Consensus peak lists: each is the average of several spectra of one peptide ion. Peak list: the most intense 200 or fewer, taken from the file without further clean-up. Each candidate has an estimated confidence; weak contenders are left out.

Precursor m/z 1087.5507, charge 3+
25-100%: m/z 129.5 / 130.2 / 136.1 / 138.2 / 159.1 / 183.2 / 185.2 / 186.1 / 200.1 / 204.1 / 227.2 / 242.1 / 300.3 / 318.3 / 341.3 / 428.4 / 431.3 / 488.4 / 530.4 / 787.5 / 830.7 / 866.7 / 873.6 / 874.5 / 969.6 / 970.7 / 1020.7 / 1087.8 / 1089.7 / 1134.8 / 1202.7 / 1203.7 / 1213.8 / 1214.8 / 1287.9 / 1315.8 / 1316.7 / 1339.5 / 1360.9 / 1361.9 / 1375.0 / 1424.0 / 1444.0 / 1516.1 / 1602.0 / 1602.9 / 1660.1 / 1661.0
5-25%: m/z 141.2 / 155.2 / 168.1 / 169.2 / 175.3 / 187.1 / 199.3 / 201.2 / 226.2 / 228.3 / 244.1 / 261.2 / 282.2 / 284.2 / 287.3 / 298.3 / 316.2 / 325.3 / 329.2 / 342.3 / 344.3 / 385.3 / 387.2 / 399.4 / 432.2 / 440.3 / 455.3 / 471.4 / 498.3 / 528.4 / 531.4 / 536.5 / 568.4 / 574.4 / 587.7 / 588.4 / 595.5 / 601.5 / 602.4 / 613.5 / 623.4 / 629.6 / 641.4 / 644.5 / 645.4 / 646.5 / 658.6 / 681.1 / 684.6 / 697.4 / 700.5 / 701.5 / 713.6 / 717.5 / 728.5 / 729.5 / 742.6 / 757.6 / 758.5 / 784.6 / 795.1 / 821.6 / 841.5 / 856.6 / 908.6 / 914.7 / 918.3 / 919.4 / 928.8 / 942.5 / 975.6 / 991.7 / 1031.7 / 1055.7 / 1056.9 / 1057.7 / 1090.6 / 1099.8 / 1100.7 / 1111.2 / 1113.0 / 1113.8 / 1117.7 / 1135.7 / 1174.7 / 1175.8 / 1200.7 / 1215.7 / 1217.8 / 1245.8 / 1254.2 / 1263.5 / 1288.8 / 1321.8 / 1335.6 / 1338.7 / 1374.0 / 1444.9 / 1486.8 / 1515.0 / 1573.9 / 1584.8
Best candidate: LNNWREEFLIQASPSDPENFPFVVLGNK 0.98
Modified residues: none; Chemical formula: C150H222N38O44; Theoretical neutral mass: 3259.6302 Da; Matched intensity: 32%; Bond coverage: 15 of 27
Annotation: 159.1 immonium W | 261.2 y2 | 300.3 y3-H2O | 318.3 y3 | 325.3 b3-NH3 | 431.3 y4 | 432.2 y4 iso1 | 528.4 b4 | 530.4 y5 | 629.6 y6 | 658.6 b10++ | 681.1 y12++ | 830.7 y15++ | 856.6 y8-NH3 | 873.6 y8 | 874.5 y8 iso1 | 942.5 b7 | 1020.7 y9 | 1089.7 b8 | 1090.6 b8 iso1 | 1117.7 y10-NH3 | 1134.8 y10 | 1135.7 y10 iso1 | 1174.7 a9 | 1202.7 b9 | 1203.7 b9 iso1 | 1315.8 b10 | 1360.9 y12 | 1361.9 y12 iso1 | 1486.8 a12 | 1602.0 b13 | 1602.9 b13 iso1 | 1660.1 y15 | 1661.0 y15 iso1

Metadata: Sampled organism(s): Zea mays. Which fragmentation method? HCD. Fragment tolerance: 0.5 m/z.